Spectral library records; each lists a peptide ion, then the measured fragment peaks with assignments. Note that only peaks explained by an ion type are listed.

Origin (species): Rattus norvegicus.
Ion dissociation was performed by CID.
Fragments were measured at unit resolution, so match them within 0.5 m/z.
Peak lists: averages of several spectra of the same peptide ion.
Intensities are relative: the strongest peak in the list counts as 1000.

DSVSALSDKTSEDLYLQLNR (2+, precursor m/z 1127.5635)
530.40: 131 [y4]
643.50: 221 [y5]
806.50: 282 [y6]
898.10: 94 [y15^2]
919.50: 826 [y7]
977.20: 258 [y17^2]
1004.50: 177 [b10]
1026.80: 267 [y18^2]
1034.60: 296 [y8]
1035.60: 159 [y8 13C]
1070.00: 1000 [y19^2]
1091.60: 95 [b11]
1163.60: 102 [y9]
1164.70: 88 [y9 13C]
1220.60: 115 [b12]
1250.60: 375 [y10]
1251.60: 201 [y10 13C]
1335.70: 328 [b13]
1336.60: 145 [b13 13C]
1351.60: 590 [y11]
1352.60: 326 [y11 13C]
1448.60: 96 [b14]
1462.70: 91 [y12-17]
1479.70: 442 [y12]
1480.70: 274 [y12 13C]
1594.80: 180 [y13]
1595.80: 119 [y13 13C]
1681.80: 390 [y14]
1682.70: 164 [y14 13C]
1724.70: 89 [b16]
1795.10: 106 [y15]
Match confidence: 0.99

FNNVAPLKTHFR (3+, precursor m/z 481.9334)
245.10: 53 [b2-17]
262.10: 156 [b2]
376.20: 41 [b3]
450.00: 237 [y7^2]
458.20: 45 [b4-17]
459.30: 56 [y3]
475.20: 40 [b4]
535.00: 270 [y9^2]
560.30: 103 [y4]
561.40: 33 [y4 13C]
592.00: 1000 [y10^2]
649.10: 227 [y11^2]
688.40: 59 [y5]
689.40: 18 [y5 13C]
801.50: 16 [y6]
898.50: 24 [y7]
Match confidence: 0.99

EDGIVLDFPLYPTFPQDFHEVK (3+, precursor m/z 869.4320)
397.10: 95 [b4-18]
415.10: 38 [b4]
496.20: 144 [b5-18]
497.20: 32 [b5-18 13C]
514.20: 41 [b5]
609.30: 66 [b6-18]
627.30: 43 [b6]
659.40: 23 [y5]
673.10: 172 [y11^2]
742.30: 42 [b7]
754.60: 79 [y12^2]
859.60: 242 [y14^2]
933.20: 435 [y15^2]
990.70: 681 [y16^2]
999.40: 64 [y8]
1000.50: 41 [y8 13C]
1047.30: 984 [y17^2]
1096.80: 1000 [y18^2]
1262.60: 31 [b11]
1344.60: 111 [y11]
1345.60: 96 [y11 13C]
Match confidence: 0.99

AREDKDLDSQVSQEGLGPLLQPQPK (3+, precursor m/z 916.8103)
469.30: 232 [y4]
472.30: 153 [b4 or b8^2]
597.30: 162 [y5]
629.40: 119 [b11^2]
710.40: 206 [y6]
715.40: 191 [b6]
801.30: 337 [b14^2]
829.90: 233 [b15^2]
860.10: 566 [y16^2]
886.60: 695 [b16^2]
903.50: 174 [y17^2 or y8-17]
906.00: 291 [b17-18^2]
943.40: 364 [b8]
944.60: 150 [b8 13C]
977.50: 1000 [y9]
978.60: 463 [y9 13C]
1020.20: 138 [b19^2]
1067.70: 141 [b20-18^2]
1076.80: 404 [b20^2]
1140.60: 658 [b21^2]
1147.70: 306 [y11]
1148.70: 246 [y11 13C]
1253.40: 508 [b23^2]
1257.40: 196 [b11]
1276.50: 159 [y12]
1277.40: 129 [y12 13C]
1491.60: 116 [y14]
Match confidence: 0.99